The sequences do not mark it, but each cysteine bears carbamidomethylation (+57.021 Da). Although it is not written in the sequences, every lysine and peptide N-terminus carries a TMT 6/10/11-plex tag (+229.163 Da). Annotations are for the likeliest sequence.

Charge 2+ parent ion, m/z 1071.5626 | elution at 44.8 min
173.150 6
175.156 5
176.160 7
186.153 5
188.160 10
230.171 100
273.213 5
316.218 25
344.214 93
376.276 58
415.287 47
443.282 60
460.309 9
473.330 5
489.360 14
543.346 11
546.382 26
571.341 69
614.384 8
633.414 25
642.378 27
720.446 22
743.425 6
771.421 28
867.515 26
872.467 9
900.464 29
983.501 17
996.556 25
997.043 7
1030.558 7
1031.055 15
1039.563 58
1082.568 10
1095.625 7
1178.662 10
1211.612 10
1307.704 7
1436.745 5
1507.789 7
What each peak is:
mz,ion
230.171,cleaved tag
316.218,a1
344.214,b1
376.276,y1
415.287,a2
443.282,b2
489.360,y2
543.346,a3
546.382,y3
571.341,b3
614.384,a4
633.414,y4
642.378,b4
720.446,y5
743.425,a5
771.421,b5
867.515,y6
872.467,a6
900.464,b6
983.501,b7-CH4SO
996.556,y7
1039.563,p-CH4SO++
1082.568,b8-CH4SO
1095.625,y8
1178.662,y9-CH4SO
1211.612,b9-CH4SO
1307.704,y10-CH4SO
1436.745,y11-CH4SO
1507.789,y12-CH4SO
First choice: NVQAEEM(+15.99)VEFSSGLK (99%)
Mods: oxidation on M7; Calculated monoisotopic mass: 2141.1080 Da; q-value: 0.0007; Source protein: ATP synthase F(1) complex subunit alpha, mitochondrial (Atp5f1a, Q03265); Protein positions: 89-103; Neutral mass: 2141.111 Da

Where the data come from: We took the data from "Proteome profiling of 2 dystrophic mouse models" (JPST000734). Species of origin: Mus musculus. Sample details: strain: C57BL/6 background; material: tibialis anterior muscle; health: mixed: healthy and Duchenne muscular dystrophy models; multiplexed genotypes: wild type, mdx, mdx52 (3 mice each); fraction: IEF fraction 43. Proteolysis: trypsin. These are HCD spectra acquired on Q Exactive.